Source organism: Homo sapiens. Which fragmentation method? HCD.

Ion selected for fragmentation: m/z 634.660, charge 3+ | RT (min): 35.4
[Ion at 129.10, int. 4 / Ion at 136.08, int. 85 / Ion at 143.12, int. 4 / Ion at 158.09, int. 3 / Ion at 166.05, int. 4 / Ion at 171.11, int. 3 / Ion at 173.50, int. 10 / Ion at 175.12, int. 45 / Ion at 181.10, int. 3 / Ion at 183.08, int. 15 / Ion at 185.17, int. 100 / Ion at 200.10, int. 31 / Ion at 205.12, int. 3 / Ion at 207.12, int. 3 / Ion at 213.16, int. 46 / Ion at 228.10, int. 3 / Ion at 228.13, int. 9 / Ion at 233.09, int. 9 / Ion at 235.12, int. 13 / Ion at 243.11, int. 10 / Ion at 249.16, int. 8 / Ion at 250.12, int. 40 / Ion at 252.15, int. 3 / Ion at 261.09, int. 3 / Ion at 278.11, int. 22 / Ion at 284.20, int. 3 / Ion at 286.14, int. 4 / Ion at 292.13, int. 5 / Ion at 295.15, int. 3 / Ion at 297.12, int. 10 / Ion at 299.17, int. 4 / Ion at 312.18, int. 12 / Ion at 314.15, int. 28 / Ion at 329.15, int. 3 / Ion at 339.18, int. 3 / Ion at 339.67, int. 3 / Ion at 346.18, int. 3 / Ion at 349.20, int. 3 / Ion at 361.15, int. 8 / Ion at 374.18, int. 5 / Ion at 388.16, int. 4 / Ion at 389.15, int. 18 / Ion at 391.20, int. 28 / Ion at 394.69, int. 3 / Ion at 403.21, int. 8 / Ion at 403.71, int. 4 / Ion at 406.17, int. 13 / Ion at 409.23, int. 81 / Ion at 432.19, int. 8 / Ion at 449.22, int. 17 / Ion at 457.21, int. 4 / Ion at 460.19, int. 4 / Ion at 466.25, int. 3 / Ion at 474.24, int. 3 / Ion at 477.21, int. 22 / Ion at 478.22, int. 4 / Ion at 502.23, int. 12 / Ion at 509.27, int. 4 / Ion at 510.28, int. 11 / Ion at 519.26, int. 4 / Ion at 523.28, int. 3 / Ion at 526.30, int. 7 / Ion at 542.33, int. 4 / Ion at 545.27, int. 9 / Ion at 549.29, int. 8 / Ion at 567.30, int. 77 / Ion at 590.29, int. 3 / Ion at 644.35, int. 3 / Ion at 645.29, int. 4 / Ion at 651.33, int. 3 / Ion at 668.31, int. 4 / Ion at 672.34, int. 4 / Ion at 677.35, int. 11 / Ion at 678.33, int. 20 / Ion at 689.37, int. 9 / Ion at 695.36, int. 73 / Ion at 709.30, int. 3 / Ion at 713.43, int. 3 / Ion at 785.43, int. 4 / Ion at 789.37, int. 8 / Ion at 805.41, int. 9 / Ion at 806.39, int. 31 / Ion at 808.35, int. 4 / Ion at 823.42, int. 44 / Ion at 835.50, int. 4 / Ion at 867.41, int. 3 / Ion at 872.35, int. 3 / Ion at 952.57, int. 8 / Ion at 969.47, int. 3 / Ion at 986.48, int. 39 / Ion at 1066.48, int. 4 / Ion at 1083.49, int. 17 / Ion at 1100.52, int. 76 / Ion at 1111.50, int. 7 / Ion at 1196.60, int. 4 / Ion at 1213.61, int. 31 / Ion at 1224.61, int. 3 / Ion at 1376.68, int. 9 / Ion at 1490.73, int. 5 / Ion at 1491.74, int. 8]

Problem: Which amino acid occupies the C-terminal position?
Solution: R, arginine.

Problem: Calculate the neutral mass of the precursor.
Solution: 1900.958 Da, found by subtracting 1.00728 from the m/z and multiplying the difference by 3.

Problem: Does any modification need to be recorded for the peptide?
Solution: No modifications to list.

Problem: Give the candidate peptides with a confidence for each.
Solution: LVAQNYINYQQGTPHR
Confidence: very strong, 99%

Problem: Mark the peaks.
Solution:
mz,ion
185.17,a2+
136.08,imm. Y
409.23,y3+
567.30,y5+
1100.52,y9+
695.36,y6+
213.16,b2+
175.12,y1+
823.42,y7+
250.12,internal NY-CO
986.48,y8+
200.10,internal AQ
1213.61,y10+
806.39,y7-NH3+
391.20,internal NYI
314.15,internal AQN
477.21,internal AQNY
278.11,internal NY
678.33,y6-NH3+
1083.49,y9-NH3+
406.17,internal QNY
235.12,internal PH
312.18,y2+
677.35,y6-H2O+
510.28,y4+
243.11,internal QN
689.37,b6+
228.13,internal IN
805.41,y7-H2O+
1376.68,y11+
403.21,y7-H2O++
549.29,y5-H2O+
526.30,b5+
292.13,internal YQ
1490.73,y12+
403.71,y7-NH3++
672.34,b6-NH3+
519.26,internal QNYI
143.12,internal VA-CO
509.27,b5-NH3+
299.17,internal VAQ
339.18,y6-H2O++
339.67,y6-NH3++
171.11,internal VA
158.09,y1-NH3+
207.12,internal PH-CO
205.12,y3++
295.15,y2-NH3+
969.47,y8-NH3+
284.20,b3+

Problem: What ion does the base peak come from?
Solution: The annotation at m/z 185.17 is a2+, which stands for the first 2 residues (LV), charge 1+, minus CO.

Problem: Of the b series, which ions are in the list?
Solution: b2, b3, b5 and b6.

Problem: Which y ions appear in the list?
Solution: y1, y2, y3, y4, y5, y6, y7, y8, y9, y10, y11 and y12.

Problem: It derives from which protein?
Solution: Latexin (LXN, Q9BS40), residues 15 to 30.